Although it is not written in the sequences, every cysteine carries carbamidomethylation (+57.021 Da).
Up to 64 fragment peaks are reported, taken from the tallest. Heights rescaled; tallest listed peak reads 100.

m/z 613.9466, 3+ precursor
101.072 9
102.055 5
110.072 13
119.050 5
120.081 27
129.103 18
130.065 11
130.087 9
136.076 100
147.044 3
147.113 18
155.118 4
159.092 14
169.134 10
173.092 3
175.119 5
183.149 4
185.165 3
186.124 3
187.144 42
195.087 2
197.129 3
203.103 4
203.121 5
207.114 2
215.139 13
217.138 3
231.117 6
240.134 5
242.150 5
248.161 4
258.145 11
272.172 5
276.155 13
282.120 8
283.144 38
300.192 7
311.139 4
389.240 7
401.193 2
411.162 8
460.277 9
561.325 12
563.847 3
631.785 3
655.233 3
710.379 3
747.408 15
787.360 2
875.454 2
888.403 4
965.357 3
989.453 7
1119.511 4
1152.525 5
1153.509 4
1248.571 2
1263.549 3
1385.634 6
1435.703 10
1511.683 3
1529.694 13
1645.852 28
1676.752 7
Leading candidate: YFSGHEN(+0.98)EQWTAIEK, fairly confident
Mods: deamidation on N7
Precursor mass error: +3.7 ppm
Backbone bonds with an ion: 11 of 14
From protein: Variant surface glycoprotein MITAT 1.2 (P26332)
Species: Trypanosoma brucei
Residues the ladder does not order: S3-G4, E6-E8
Explained peaks:
101.072 9 imm(Q)
102.055 5 imm(E)
110.072 13 imm(H)
119.050 5 ?
120.081 27 imm(F)
129.103 18 y1-18
130.065 11 ?
130.087 9 y1-17
136.076 100 imm(Y)
147.044 3 ?
147.113 18 y1
155.118 4 ?
159.092 14 imm(W)
169.134 10 ?
173.092 3 internal TA
175.119 5 ?
183.149 4 ?
185.165 3 ?
186.124 3 ?
187.144 42 ?
195.087 2 internal GH
197.129 3 ?
203.103 4 ?
203.121 5 ?
207.114 2 ?
215.139 13 ?
217.138 3 ?
231.117 6 ?
240.134 5 ?
242.150 5 ?
248.161 4 ?
258.145 11 y2-18
272.172 5 ?
276.155 13 y2
282.120 8 internal SGH
283.144 38 a2
300.192 7 ?
311.139 4 b2
389.240 7 y3
401.193 2 ?
411.162 8 internal SGHE
460.277 9 y4
561.325 12 y5
563.847 3 ?
631.785 3 ?
655.233 3 ?
710.379 3 ?
747.408 15 y6
787.360 2 ?
875.454 2 y7
888.403 4 ?
965.357 3 b8
989.453 7 ?
1119.511 4 ?
1152.525 5 ?
1153.509 4 ?
1248.571 2 y10
1263.549 3 ?
1385.634 6 y11
1435.703 10 ?
1511.683 3 y13-18
1529.694 13 y13
1645.852 28 ?
1676.752 7 y14

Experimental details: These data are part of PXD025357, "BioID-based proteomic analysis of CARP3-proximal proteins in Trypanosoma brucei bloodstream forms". This sample is of Trypanosoma brucei origin. Sample details: material: cells; time: bloodstream form. enzyme=trypsin. Instrument used: Q Exactive. Fragment peaks have been charge-reduced to 1+ wherever their charge could be determined.